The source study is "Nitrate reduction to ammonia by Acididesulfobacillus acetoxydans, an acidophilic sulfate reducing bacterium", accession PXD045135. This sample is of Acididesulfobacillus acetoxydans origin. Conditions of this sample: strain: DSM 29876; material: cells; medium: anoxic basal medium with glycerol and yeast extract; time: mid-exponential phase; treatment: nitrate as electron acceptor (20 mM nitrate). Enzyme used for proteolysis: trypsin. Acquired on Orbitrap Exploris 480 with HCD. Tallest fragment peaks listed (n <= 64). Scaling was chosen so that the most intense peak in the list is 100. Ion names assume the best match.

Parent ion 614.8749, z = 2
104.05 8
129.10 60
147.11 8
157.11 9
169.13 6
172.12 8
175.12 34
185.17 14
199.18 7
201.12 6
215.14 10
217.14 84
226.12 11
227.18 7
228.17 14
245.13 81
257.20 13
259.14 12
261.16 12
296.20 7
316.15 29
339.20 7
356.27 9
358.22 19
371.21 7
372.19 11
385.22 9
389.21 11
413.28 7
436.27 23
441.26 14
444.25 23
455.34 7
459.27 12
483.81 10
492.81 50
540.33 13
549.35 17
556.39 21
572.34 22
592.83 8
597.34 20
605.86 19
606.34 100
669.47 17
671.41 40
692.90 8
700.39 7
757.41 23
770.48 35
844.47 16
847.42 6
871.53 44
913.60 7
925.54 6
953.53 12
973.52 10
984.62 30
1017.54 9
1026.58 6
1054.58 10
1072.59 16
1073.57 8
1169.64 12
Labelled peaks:
mz,ion
316.15,y3 +PAE
444.25,y4 +K
572.34,y5 +K
671.41,y6 +V
770.48,y7 +V
871.53,y8 +T
436.27,y8++
984.62,y9 +L
492.81,y9++
549.35,y10++ +L
245.13,b2 +ML
358.22,b3 +L
459.27,b4 +T
913.60,b8
483.81,y9-H2O++
441.26,b4-H2O
540.33,b5-H2O
217.14,a2
605.86,p-H2O++
199.18,int(LL-CO)
201.12,int(TV)
215.14,int(LT)
227.18,int(LL)
228.17,int(VK)
257.20,int(KK)
356.27,int(VKK)
413.28,int(LTVV)
104.05,imm(M)
ID: MLLTVVKKPAE
How sure: 99%
Next best: none
Calculated mass: 1227.7261 Da
Intensity explained: 54%
Backbone bonds with an ion: 8 of 10
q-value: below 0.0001
From protein: Cupin domain protein (DEACI_0772, A0A8S0W3G4)
Probable second peptide in the scan: RVEMALGPVTR (2+), giving y1 175.12, b3 385.22, b6 700.39, b7 757.41, b9 953.53, y9 973.52, b10 1054.58, y10 1072.59